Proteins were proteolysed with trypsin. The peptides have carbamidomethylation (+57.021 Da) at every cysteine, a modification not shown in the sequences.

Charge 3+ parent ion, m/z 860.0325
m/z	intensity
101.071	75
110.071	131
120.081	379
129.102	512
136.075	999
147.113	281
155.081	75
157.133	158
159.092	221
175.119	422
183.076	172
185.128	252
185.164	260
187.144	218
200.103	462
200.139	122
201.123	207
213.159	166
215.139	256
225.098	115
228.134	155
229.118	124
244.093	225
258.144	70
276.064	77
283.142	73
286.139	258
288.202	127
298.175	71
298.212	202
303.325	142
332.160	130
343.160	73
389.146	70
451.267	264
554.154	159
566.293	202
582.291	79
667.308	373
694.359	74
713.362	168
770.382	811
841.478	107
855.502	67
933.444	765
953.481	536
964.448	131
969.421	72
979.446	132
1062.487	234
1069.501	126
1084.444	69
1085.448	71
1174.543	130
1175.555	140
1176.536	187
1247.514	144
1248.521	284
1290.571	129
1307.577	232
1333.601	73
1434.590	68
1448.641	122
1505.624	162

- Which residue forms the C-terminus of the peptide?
  The residue is arginine (R).

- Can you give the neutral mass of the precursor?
  From (m/z − 1.00728) × 3 we get 2577.076 Da.

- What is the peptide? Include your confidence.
  AQYDCDITYGTNNEYGFDYLR
Reliability: 99%

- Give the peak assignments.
  175.119 = y1+, 288.202 = y2+, 451.267 = y3+, 566.293 = y4+, 713.362 = y5+, 770.382 = y6+, 933.444 = y7+, 1062.487 = y8+, 1176.536 = y9+, 1290.571 = y10+, 1448.641 = y12+, 200.103 = b2+, 183.076 = b2-NH3+, 187.144 = int IT-CO, 201.123 = int DI-CO, 215.139 = int IT, 229.118 = int DI, 244.093 = int NE, 276.064 = int DC, 389.146 = int CDI, 554.154 = int YDCD, 101.071 = immonium Q, 120.081 = immonium F, 136.075 = immonium Y